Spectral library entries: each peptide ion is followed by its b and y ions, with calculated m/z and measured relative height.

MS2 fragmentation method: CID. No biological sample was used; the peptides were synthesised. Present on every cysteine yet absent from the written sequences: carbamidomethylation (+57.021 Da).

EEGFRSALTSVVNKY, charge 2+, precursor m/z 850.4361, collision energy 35
310.176 8 y2+
389.180 3 b7++
424.219 14 y3+
445.722 1 b8++
523.287 13 y4+
539.762 2 b10++
541.298 1 y10++
589.296 3 b11++
619.283 6 b5+
622.356 6 y5+
638.830 4 b12++
692.883 4 y12++
695.852 3 b13++
706.315 3 b6+
709.388 9 y6+
721.394 37 y13++
759.899 17 b14++
777.353 16 b7+
785.915 28 y14++
810.436 13 y7+
890.437 27 b8+
923.520 3 y8+
991.484 24 b9+
994.557 2 y9+
1078.516 16 b10+
1081.589 4 y10+
1177.585 70 b11+
1237.690 1 y11+
1276.653 100 b12+
1390.696 49 b13+

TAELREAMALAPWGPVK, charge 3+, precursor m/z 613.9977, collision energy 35
342.197 17 y6++
343.234 2 y3+
377.716 7 y7++
400.255 2 y4+
415.219 2 b4+
434.258 2 y8++
451.724 5 b8++
469.777 5 y9++
487.242 17 b9++
535.297 14 y10++
543.784 60 b10++
570.815 24 y11++
571.320 7 b5+
579.303 100 b11++
586.335 12 y5+
683.388 93 y6+
749.380 7 b14++
754.425 31 y7+
771.400 5 b7+
797.906 2 b15++
834.451 10 y15++
847.440 10 b16++
867.509 10 y8+
902.440 5 b8+
938.546 5 y9+
973.477 10 b9+
1086.561 5 b10+
1157.598 5 b11+

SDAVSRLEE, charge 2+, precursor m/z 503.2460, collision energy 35
148.060 12 y1+
203.066 13 b2+
274.103 31 b3+
277.103 12 y2+
365.198 4 b7++
373.172 32 b4+
390.187 9 y3+
402.217 12 y7++
429.719 46 b8++
459.730 6 y8++
460.204 10 b5+
546.288 9 y4+
616.305 18 b6+
633.320 100 y5+
729.389 26 b7+
732.389 23 y6+
803.426 23 y7+
858.432 47 b8+

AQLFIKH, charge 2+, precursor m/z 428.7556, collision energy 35
156.077 61 y1+
200.103 66 b2+
272.666 2 y4++
284.172 10 y2+
313.187 31 b3+
329.208 9 y5++
351.221 50 b6++
393.237 19 y6++
397.256 19 y3+
460.255 13 b4+
544.324 55 y4+
573.340 25 b5+
657.408 100 y5+
701.434 11 b6+